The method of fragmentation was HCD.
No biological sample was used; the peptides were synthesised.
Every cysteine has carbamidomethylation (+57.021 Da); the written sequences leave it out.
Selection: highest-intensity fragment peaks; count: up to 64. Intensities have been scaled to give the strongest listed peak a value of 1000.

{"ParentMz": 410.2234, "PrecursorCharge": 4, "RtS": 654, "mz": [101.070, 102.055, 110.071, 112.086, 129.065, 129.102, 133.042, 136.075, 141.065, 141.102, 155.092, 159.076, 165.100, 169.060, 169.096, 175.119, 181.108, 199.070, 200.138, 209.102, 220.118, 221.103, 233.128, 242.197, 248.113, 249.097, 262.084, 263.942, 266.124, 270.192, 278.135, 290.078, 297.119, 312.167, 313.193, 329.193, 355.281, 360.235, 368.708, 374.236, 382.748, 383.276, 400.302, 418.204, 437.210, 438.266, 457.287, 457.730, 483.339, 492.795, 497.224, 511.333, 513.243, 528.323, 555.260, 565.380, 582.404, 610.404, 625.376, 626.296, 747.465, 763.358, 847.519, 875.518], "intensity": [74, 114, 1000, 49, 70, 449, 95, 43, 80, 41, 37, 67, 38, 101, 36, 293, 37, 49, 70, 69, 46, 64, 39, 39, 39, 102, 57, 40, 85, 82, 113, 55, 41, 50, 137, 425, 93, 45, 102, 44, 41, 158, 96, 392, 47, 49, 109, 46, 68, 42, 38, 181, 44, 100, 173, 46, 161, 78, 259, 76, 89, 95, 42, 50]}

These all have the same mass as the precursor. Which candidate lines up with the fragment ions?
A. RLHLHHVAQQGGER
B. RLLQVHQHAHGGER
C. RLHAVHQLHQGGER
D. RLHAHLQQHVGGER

B (RLLQVHQHAHGGER). b and y ions matched to peaks: 3 for A, 14 for B, 3 for C and 3 for D.

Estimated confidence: 99%
Peak identities:
m/z 101.07: immonium Q
m/z 102.06: immonium E
m/z 110.07: immonium H
m/z 112.09: immonium R-NH3
m/z 175.12: y1
m/z 181.11: internal HA-CO
m/z 209.10: internal HA
m/z 242.20: a2
m/z 266.12: internal HQ
m/z 270.19: b2
m/z 278.14: y5(2+)
m/z 355.28: a3
m/z 374.24: b6(2+)
m/z 383.28: b3
m/z 418.20: y4
m/z 437.21: y8-H2O(2+)
m/z 438.27: b7(2+)
m/z 483.34: a4
m/z 511.33: b4
m/z 555.26: y5
m/z 582.40: a5
m/z 610.40: b5
m/z 626.30: y6
m/z 747.47: b6
m/z 763.36: y7
m/z 875.52: b7